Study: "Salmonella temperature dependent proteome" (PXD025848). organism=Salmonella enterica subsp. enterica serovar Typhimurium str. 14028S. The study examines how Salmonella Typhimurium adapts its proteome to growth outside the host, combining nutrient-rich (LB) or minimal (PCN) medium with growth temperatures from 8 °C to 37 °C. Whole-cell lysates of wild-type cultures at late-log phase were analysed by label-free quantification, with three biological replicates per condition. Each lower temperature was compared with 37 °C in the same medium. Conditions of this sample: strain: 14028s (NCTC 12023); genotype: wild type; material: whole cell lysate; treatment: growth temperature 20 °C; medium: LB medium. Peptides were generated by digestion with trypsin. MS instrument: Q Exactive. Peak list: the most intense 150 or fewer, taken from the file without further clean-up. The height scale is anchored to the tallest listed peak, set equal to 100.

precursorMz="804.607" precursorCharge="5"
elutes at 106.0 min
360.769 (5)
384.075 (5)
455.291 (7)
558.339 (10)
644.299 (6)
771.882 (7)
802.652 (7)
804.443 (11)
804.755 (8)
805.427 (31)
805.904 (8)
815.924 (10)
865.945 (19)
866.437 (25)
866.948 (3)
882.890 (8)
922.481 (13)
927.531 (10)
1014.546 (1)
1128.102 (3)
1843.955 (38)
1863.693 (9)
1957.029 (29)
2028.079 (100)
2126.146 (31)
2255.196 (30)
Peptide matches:
  IVSEFGRDANDTGSTDVQVALLTAQINHLQGHFAEHK: 0.60
Peak labels: 644.299 b12-H2O^2, 865.945 y15^2, 922.481 y16^2, 1014.546 y18^2, 1128.102 y20^2, 1843.955 y16, 1957.029 y17, 2028.079 y18, 2255.196 y20